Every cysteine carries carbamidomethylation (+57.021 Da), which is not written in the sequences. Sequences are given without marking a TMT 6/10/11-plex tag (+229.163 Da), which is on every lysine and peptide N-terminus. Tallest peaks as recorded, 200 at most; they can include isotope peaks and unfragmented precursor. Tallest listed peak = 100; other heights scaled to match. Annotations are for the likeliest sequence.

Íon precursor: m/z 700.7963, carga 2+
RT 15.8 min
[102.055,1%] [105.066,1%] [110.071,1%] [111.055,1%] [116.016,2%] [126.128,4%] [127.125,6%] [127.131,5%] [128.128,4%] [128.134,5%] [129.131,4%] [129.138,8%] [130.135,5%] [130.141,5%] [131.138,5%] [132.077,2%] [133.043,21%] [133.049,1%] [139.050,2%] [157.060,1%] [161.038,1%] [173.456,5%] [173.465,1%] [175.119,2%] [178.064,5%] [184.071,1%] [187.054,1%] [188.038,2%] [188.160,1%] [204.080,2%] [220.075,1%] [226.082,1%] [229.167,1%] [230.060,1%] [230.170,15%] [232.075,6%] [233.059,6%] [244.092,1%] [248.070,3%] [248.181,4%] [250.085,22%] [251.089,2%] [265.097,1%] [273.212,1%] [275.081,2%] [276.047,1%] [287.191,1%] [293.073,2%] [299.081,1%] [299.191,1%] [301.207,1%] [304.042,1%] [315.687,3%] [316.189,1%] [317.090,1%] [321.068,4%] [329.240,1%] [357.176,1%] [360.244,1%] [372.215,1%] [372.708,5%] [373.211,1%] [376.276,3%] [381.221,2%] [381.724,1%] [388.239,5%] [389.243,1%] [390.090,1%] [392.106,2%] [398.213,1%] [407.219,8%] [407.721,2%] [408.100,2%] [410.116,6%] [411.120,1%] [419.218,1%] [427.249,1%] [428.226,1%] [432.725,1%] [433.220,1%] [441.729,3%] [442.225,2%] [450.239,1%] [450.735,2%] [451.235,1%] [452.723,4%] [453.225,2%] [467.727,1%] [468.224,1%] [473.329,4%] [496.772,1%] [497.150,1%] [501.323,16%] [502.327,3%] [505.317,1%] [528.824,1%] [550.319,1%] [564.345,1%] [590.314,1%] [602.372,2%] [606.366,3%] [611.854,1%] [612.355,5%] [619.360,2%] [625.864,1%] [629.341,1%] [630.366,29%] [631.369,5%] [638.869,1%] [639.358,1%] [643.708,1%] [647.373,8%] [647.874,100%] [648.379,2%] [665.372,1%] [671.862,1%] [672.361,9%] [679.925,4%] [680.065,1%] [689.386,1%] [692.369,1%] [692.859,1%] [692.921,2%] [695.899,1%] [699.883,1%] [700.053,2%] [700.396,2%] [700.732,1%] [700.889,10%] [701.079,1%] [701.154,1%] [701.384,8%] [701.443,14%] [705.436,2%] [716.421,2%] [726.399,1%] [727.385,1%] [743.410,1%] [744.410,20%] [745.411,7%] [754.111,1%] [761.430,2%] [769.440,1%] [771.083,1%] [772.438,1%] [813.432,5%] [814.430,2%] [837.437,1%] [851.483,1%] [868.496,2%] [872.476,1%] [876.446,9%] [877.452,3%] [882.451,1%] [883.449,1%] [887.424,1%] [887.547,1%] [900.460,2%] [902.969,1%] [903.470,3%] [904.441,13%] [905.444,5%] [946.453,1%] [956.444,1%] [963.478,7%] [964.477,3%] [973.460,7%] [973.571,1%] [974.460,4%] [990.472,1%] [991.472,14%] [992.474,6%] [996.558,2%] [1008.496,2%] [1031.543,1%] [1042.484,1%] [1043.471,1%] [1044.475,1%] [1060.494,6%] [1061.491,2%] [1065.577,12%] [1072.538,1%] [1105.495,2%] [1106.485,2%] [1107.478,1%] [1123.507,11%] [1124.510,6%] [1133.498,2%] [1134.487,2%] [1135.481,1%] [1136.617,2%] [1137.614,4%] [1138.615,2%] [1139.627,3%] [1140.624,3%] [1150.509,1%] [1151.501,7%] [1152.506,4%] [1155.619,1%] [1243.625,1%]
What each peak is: 250.085 = y2, 410.116 = y3, 497.150 = y4, 287.191 = b1, 388.239 = b2, 501.323 = b3, 630.366 = b4, 744.410 = b5, 904.441 = b6, 991.472 = b7, 1151.501 = b8, 232.075 = y2-H2O, 392.106 = y3-H2O, 612.355 = b4-H2O, 726.399 = b5-H2O, 727.385 = b5-NH3, 973.460 = b7-H2O, 1133.498 = b8-H2O, 360.244 = a2, 473.329 = a3, 602.372 = a4, 876.446 = a6, 963.478 = a7, 1123.507 = a8, 357.176 = int(LEN), 390.090 = int(CSC-H2O), 408.100 = int(CSC), 102.055 = Imm-E, 133.043 = Imm-C(cam), 230.170 = tag ion, 126.128 = reporter ion, 127.125 = reporter ion, 127.131 = reporter ion, 128.128 = reporter ion, 128.134 = reporter ion, 129.131 = reporter ion, 129.138 = reporter ion, 130.135 = reporter ion, 130.141 = reporter ion, 131.138 = reporter ion, 251.089 = y2 M+1, 389.243 = b2 M+1, 411.120 = y3 M+1, 502.327 = b3 M+1, 631.369 = b4 M+1, 745.411 = b5 M+1, 877.452 = a6 M+1, 905.444 = b6 M+1, 964.477 = a7 M+1, 974.460 = b7-H2O M+1, 992.474 = b7 M+1, 1124.510 = a8 M+1, 1152.506 = b8 M+1
Hits:
#1 GTLENCSCCA	0.99
Modified residues: only the fixed ones; Calculated monoisotopic mass: 1399.5733 Da; Error: +3.4 ppm; Protein: Metallothionein-1M (MT1M, Q8N339); Protein's organism: Homo sapiens; Neutral mass: 1399.578 Da

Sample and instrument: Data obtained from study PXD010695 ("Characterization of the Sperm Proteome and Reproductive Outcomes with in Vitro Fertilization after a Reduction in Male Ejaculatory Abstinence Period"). The sample under study is from Homo sapiens. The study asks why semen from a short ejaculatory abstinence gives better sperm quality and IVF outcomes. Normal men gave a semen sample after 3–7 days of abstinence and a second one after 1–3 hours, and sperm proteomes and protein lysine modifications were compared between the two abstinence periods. Sample details: material: sperm from semen; clinical group: normal. Proteins were subjected to digestion with trypsin. Spectra were recorded on Orbitrap Fusion using HCD fragmentation.